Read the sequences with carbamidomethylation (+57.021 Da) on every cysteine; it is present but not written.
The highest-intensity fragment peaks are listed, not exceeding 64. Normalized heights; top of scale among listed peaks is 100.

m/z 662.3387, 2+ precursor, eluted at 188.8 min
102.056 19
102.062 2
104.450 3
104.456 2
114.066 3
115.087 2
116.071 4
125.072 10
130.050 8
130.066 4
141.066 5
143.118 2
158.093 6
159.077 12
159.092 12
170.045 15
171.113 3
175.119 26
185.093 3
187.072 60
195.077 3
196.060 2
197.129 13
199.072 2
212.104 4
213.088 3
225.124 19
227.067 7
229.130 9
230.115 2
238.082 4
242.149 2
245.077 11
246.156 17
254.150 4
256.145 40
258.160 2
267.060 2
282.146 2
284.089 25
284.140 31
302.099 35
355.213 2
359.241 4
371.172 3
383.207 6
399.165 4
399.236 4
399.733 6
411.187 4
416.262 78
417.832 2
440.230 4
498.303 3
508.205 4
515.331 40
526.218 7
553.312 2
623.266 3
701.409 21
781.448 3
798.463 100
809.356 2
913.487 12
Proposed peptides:
* [Gln->pyro-Glu]-QLGEDPWVGLAR - confident
Formula: C60H90N16O18 | Calculated mass: 1322.6619 Da | Bond coverage: 10 of 11 | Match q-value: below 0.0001 | Organism: Bordetella bronchiseptica | Precursor neutral mass: 1322.663 Da | Stretches of unproven order: Q1-L2
Fragment assignments:
102.056 19 imm. E
102.062 2 ?
104.450 3 ?
104.456 2 ?
114.066 3 ?
115.087 2 ?
116.071 4 ?
125.072 10 ?
130.050 8 ?
130.066 4 ?
141.066 5 ?
143.118 2 LG-CO internal
158.093 6 y1-NH3
159.077 12 GE-CO internal
159.092 12 imm. W
170.045 15 ?
171.113 3 LG internal
175.119 26 y1
185.093 3 DP-CO internal
187.072 60 GE internal
195.077 3 ?
196.060 2 ?
197.129 13 a2
199.072 2 ?
212.104 4 ?
213.088 3 DP internal
225.124 19 b2
227.067 7 ED-H2O internal
229.130 9 y2-NH3
230.115 2 ?
238.082 4 ?
242.149 2 GLA internal
245.077 11 ED internal
246.156 17 y2
254.150 4 a3
256.145 40 PW-CO internal
258.160 2 ?
267.060 2 ?
282.146 2 b3
284.089 25 GED-H2O internal
284.140 31 PW internal
302.099 35 GED internal
355.213 2 ?
359.241 4 y3
371.172 3 ?
383.207 6 PWV internal
399.165 4 DPW internal
399.236 4 y4-NH3
399.733 6 y7(2+)
411.187 4 b4
416.262 78 y4
417.832 2 ?
440.230 4 PWVG internal
498.303 3 y5-NH3
508.205 4 b5-H2O
515.331 40 y5
526.218 7 b5
553.312 2 PWVGL internal
623.266 3 b6
701.409 21 y6
781.448 3 y7-NH3
798.463 100 y7
809.356 2 b7
913.487 12 y8

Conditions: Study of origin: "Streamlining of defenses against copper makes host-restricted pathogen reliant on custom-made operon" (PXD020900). The biological material was derived from Bordetella bronchiseptica. The study examines how Bordetella species cope with copper excess. Bacteria grown in Stainer-Scholte medium with or without 2 mM CuSO4 were analysed by shotgun proteomics of soluble and insoluble fractions to find copper-induced proteins. Sample details: material: cells; medium: Stainer-Scholte medium. The proteins had been digested by trypsin. Mass spectrometer: Q Exactive.